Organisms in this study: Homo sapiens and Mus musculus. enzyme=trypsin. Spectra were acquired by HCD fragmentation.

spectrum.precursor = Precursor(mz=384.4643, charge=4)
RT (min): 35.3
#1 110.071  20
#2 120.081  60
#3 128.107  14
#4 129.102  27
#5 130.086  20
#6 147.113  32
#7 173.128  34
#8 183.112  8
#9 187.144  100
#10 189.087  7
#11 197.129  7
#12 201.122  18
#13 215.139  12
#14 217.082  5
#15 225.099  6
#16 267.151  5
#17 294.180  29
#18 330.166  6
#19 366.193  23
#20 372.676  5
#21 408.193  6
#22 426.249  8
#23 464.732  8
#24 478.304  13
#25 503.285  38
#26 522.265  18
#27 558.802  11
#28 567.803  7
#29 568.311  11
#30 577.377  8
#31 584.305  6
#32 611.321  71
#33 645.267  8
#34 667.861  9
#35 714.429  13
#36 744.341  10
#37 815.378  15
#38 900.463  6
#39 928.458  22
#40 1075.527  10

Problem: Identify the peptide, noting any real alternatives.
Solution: VTLSEGPHHVALFK
How sure: secure

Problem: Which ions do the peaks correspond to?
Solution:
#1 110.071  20 imm. H
#2 120.081  60 imm. F
#3 128.107  14 n/a
#4 129.102  27 y1-H2O
#5 130.086  20 y1-NH3
#6 147.113  32 y1
#7 173.128  34 a2
#8 183.112  8 b2-H2O
#9 187.144  100 int(TL-CO)
#10 189.087  7 int(SE-CO)
#11 197.129  7 int(TL-H2O)
#12 201.122  18 b2
#13 215.139  12 int(TL)
#14 217.082  5 int(SE)
#15 225.099  6 n/a
#16 267.151  5 n/a
#17 294.180  29 y2
#18 330.166  6 int(LSE)
#19 366.193  23 n/a
#20 372.676  5 n/a
#21 408.193  6 n/a
#22 426.249  8 y7 2+
#23 464.732  8 n/a
#24 478.304  13 y4
#25 503.285  38 y9 2+
#26 522.265  18 n/a
#27 558.802  11 y10-H2O 2+
#28 567.803  7 y10 2+
#29 568.311  11 n/a
#30 577.377  8 y5
#31 584.305  6 n/a
#32 611.321  71 y11 2+
#33 645.267  8 n/a
#34 667.861  9 y12 2+
#35 714.429  13 y6
#36 744.341  10 n/a
#37 815.378  15 n/a
#38 900.463  6 n/a
#39 928.458  22 n/a
#40 1075.527  10 n/a

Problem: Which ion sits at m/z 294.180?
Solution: m/z 294.180: y2, the last 2 residues (FK), charge 1+.